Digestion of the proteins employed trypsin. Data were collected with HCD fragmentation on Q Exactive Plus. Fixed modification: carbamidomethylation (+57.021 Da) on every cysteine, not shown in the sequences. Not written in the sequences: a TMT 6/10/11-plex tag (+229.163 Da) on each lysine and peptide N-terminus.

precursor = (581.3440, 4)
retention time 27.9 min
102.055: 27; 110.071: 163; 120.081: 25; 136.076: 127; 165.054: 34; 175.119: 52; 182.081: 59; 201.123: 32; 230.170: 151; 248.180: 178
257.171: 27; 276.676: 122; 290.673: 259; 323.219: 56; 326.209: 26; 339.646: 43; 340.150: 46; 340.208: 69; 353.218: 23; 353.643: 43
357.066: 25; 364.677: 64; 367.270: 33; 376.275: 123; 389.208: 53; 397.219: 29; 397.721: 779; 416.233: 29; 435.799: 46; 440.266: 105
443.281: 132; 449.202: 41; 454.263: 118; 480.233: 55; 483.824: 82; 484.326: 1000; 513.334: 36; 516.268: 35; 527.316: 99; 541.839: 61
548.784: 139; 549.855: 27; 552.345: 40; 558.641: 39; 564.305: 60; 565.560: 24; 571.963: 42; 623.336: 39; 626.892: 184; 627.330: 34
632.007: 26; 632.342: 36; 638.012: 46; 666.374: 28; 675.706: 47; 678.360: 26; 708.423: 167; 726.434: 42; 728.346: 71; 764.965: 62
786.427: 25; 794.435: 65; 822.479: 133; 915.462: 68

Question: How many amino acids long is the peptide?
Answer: 14 residues long.

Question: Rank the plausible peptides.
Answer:
  VNHVDIYGIDPHKK, 0.99

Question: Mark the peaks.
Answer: y1 376.275; y2^2+ 367.270; y3^2+ 435.799; y4^2+ 484.326; y4^3+ 323.219; y5^2+ 541.839; y7^2+ 626.892; y8^2+ 708.423; y9^2+ 764.965; y10^2+ 822.479; b2 443.281; b3^2+ 290.673; b4^2+ 340.208; b5 794.435; b5^2+ 397.721; b6^2+ 454.263; b8^2+ 564.305; b10^2+ 678.360; b5-NH3^2+ 389.208; a3 552.345; internal DIYG 449.202; imm. H 110.071; imm. Y 136.076; whole tag 230.170

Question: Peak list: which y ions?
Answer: y1, y2, y3, y4, y5, y7, y8, y9 and y10.

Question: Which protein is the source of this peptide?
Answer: Large ribosomal subunit protein bL25 (rplY, A0A6P1ZMI1), residues 93 to 106.